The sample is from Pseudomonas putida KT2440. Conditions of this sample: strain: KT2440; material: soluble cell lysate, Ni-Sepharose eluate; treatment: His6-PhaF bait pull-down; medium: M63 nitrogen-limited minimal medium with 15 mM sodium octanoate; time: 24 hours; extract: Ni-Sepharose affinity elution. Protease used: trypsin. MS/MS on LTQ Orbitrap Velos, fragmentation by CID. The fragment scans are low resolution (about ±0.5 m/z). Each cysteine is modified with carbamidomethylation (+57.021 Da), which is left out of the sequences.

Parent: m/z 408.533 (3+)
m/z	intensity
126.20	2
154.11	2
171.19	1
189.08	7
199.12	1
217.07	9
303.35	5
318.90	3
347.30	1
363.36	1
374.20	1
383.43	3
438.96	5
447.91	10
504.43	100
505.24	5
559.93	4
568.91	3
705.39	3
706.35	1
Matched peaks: y(2) +KR 303.35, y(5) 2+ +AFD 318.90, y(6) 2+ +E 383.43, y(7) 2+ +E 447.91, y(8) 2+ +L 504.43, y(9) 2+ +E 568.91, b(2) +SE 217.07, y(9)-H2O 2+ 559.93, a(2) 189.08
Peptide call: SELEEAFDKR
Probability correct: 0.99
Formula: C52H82N14O20
Cleavages seen: 6 of 9
Protein's organism: Pseudomonas putida
Measured neutral mass: 1222.577 Da
Order not shown by the fragments: A6-D8, K9-R10